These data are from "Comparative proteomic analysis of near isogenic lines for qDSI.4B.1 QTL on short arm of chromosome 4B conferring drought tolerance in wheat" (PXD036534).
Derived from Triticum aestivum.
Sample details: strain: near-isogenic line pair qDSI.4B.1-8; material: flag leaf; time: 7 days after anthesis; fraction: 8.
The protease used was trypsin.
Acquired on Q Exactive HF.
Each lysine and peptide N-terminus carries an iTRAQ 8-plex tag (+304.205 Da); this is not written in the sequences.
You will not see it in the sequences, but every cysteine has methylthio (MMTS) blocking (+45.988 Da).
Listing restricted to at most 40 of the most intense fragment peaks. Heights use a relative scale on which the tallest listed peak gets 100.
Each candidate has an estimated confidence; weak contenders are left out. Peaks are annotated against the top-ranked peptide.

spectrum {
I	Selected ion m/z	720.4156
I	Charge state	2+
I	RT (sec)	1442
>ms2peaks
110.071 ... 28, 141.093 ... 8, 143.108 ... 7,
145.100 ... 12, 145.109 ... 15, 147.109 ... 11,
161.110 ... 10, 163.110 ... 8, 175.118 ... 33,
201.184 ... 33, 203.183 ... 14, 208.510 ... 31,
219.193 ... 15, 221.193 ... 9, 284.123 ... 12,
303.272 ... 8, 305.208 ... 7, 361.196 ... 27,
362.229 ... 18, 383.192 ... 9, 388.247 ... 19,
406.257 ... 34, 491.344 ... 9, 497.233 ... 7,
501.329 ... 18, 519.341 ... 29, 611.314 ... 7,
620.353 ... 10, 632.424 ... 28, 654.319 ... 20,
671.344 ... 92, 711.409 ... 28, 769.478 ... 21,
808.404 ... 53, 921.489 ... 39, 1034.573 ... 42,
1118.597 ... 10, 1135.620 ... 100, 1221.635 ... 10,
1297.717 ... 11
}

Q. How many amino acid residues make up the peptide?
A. 10 residues in total.

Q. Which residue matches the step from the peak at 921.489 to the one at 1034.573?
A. The spacing comes out at 113.084. That corresponds to leucine or isoleucine (L/I), residue mass 113.084.

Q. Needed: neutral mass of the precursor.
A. (m/z − 1.00728) × 2 = 1438.817 Da.

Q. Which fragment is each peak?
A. [(175.12, "y1"), (671.34, "y6"), (808.40, "y7"), (921.49, "y8"), (1034.57, "y9"), (406.26, "b1"), (519.34, "b2"), (632.42, "b3"), (769.48, "b4"), (654.32, "y6-17"), (501.33, "b2-18"), (491.34, "a2"), (711.41, "p-18(2+)"), (284.12, "PGE internal"), (383.19, "PGEV internal"), (497.23, "PGEVN internal"), (110.07, "imm. H")]

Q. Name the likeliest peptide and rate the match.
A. TIIHPGEVNR - 99%

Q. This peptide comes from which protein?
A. Histone-binding protein RBBP4-like N-terminal domain-containing protein (LOC123061746, A0A3B6EH94), residues 107 to 116; it is shared, with other genes numbering 4.

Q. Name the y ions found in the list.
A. y1, y6, y7, y8 and y9.